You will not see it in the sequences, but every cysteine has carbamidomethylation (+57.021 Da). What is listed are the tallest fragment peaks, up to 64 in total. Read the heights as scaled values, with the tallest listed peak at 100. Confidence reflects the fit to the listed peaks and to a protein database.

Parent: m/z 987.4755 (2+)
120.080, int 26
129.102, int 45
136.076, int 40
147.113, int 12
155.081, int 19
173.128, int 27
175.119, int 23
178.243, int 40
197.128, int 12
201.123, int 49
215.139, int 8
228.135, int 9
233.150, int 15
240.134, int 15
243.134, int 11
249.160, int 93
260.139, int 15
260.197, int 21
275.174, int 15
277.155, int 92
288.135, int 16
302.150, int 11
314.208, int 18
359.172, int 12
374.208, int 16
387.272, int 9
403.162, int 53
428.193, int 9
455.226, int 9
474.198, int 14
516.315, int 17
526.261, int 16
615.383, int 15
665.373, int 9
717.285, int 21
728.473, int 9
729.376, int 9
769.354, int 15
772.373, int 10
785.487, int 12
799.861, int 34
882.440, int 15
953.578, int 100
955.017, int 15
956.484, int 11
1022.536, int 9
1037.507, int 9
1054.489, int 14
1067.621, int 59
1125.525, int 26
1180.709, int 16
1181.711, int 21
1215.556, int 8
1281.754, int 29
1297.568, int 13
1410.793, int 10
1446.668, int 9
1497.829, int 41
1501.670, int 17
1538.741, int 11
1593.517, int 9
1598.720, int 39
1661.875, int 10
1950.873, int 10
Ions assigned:
y2 +KL 260.20
y6 769.35
y7 +L 882.44
y9 +GD 1054.49
y10 +A 1125.53
y12 +GD 1297.57
y14 +GF 1501.67
y15 +P 1598.72
y15^2+ 799.86
b2 +YI 277.16
a2 249.16
int(PGF) 302.15
int(PGFG) 359.17
int(PGFGD) 474.20
Imm-F 120.08
Imm-Y 136.08
Ranked matches: {"YIVPGFGDAGDLCYGEKL": "probable"}
Elemental formula: C90H132N20O28S | Calculated monoisotopic mass: 1972.9241 Da | Precursor mass error: +6.3 ppm | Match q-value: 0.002

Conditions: Sample organism: Prevotella intermedia ATCC 25611 = DSM 20706. Experimental condition: strain: ATCC 25611; medium: brain-heart infusion and tryptic soy broth with hemin, vitamin K and cysteine; time: 24 h growth. Enzymatic digestion was performed using trypsin. Spectra from Orbitrap Fusion Lumos.